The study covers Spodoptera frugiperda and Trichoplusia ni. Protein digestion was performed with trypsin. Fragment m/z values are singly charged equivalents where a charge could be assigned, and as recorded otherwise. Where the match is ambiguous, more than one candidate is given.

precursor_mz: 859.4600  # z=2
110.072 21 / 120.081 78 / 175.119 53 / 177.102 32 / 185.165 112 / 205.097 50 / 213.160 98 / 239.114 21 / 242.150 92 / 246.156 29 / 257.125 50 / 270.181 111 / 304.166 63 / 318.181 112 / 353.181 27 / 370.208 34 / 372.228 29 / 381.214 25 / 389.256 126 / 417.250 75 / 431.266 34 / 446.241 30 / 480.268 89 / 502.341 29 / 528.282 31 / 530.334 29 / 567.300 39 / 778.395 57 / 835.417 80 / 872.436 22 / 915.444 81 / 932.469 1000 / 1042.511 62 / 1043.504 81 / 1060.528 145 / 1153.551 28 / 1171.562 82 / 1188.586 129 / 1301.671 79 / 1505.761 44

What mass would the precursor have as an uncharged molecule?
(m/z − 1.00728) × 2 = 1716.905 Da.

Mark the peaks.
175.12  y1 +R
246.16  y2 +A
480.27  y4 +PH
567.30  y5 +S
778.40  y7 +PN
835.42  y8 +G
932.47  y9 +P
1060.53  y10 +Q
1188.59  y11 +Q
1301.67  y12 +L
1505.76  y14 +GF
213.16  b2 +LV
270.18  b3 +G
417.25  b4 +F
530.33  b5 +L
915.44  y9-NH3
1042.51  y10-H2O
1043.50  y10-NH3
1171.56  y11-NH3
185.17  a2
389.26  a4
502.34  a5
177.10  internal GF-CO
205.10  internal GF
242.15  internal LQ
257.13  internal QQ
304.17  internal VGF
318.18  internal GFL
370.21  internal LQQ
446.24  internal GFLQ
110.07  immonium H
120.08  immonium F

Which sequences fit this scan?
LVGFLQQPGPNSPHAR (0.99)